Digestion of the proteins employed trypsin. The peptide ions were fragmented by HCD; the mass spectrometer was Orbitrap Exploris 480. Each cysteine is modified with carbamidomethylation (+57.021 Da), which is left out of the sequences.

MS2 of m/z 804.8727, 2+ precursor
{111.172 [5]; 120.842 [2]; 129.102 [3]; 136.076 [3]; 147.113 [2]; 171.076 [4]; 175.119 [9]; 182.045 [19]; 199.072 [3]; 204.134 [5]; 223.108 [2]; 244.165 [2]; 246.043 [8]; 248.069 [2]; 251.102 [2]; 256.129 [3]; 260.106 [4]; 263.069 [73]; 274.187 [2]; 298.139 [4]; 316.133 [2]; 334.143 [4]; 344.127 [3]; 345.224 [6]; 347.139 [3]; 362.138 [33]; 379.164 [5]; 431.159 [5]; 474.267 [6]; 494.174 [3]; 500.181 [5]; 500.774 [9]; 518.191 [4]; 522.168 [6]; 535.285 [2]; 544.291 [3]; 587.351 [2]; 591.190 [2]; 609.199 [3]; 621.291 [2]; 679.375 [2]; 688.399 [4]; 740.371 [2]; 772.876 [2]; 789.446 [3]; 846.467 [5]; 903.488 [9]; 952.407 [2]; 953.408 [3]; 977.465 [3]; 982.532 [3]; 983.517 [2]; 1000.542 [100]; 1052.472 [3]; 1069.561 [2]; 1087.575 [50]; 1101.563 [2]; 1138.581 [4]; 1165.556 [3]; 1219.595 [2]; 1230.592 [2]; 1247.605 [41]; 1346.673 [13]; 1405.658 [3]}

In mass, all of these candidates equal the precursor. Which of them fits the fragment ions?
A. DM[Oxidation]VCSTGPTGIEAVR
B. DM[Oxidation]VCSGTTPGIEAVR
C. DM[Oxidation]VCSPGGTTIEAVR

Candidate C.

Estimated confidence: high
Fragment ions: 1000.542 [y10], 263.069 [b2], 1087.575 [y11], 1247.605 [y12], 362.138 [b3], 1346.673 [y13], 175.119 [y1], 903.488 [y9], 500.774 [y10++], 474.267 [y4], 522.168 [b4], 345.224 [y3], 846.467 [y8], 334.143 [a3], 260.106 [internal VC], 688.399 [y6], 298.139 [b3-CH4SO], 344.127 [b3-H2O], 347.139 [internal VCS], 494.174 [a4], 609.199 [b5], 789.446 [y7], 982.532 [y10-H2O], 199.072 [b2-CH4SO], 544.291 [y11++], 274.187 [y2], 587.351 [y5], 983.517 [y10-NH3], 591.190 [b5-H2O], 772.876 [p-CH4SO++], 535.285 [y11-H2O++], 248.069 [internal CS], 1069.561 [y11-H2O]